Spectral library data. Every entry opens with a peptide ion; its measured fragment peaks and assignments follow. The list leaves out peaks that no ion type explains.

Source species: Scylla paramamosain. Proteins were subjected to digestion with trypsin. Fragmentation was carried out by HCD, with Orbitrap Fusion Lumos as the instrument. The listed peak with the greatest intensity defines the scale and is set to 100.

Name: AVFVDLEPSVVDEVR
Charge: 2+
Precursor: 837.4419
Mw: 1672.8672
peaks:
  120.081: 100.0  # immonium F
  143.118: 30.8  # a2
  158.093: 10.9  # y1-NH3
  167.082: 8.7  # int(PS-H2O)
  171.113: 33.4  # b2
  175.119: 35.0  # y1
  185.092: 14.2  # int(PS)
  201.123: 21.8  # int(DL-CO)
  215.103: 8.2  # int(VD)
  219.149: 36.3  # int(VF-CO)
  229.118: 16.4  # int(DL)
  245.077: 7.0  # int(DE)
  247.144: 18.7  # int(VF)
  257.161: 7.0  # y2-NH3
  266.150: 16.8  # int(PSV-H2O)
  274.188: 33.8  # y2
  284.161: 16.2  # int(PSV)
  318.181: 13.0  # b3
  344.146: 9.9  # int(VDE)
  358.161: 7.3  # int(DLE)
  362.171: 27.2  # int(FVD)
  383.229: 6.5  # int(PSVV)
  403.230: 30.8  # y3
  498.256: 8.0  # int(PSVVD)
  882.468: 6.5  # y8-H2O
  900.479: 62.1  # y8
  1029.520: 8.1  # y9
  1142.605: 12.1  # y10
  1257.633: 10.4  # y11
Certainty: 99%

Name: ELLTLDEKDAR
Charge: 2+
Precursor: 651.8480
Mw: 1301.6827
peaks:
  158.092: 5.3  # y1-NH3
  175.119: 23.3  # y1
  215.139: 100.0  # a2
  225.123: 13.5  # b2-H2O
  229.129: 4.7  # y2-NH3
  243.134: 42.2  # b2
  246.156: 97.5  # y2
  330.165: 6.0  # int(TLD)
  338.207: 7.8  # b3-H2O
  361.182: 10.1  # y3
  367.178: 4.3  # y6 2+
  423.719: 6.7  # y7 2+
  439.255: 7.3  # b4-H2O
  474.242: 9.0  # y8 2+
  489.277: 14.5  # y4
  601.290: 5.4  # y5-NH3
  618.319: 40.1  # y5
  716.319: 6.6  # y6-NH3
  733.346: 56.1  # y6
  846.430: 41.6  # y7
  929.469: 4.2  # y8-H2O
  930.452: 4.6  # y8-NH3
  947.478: 72.3  # y8
  1042.557: 4.6  # y9-H2O
  1060.562: 32.8  # y9
Certainty: 99%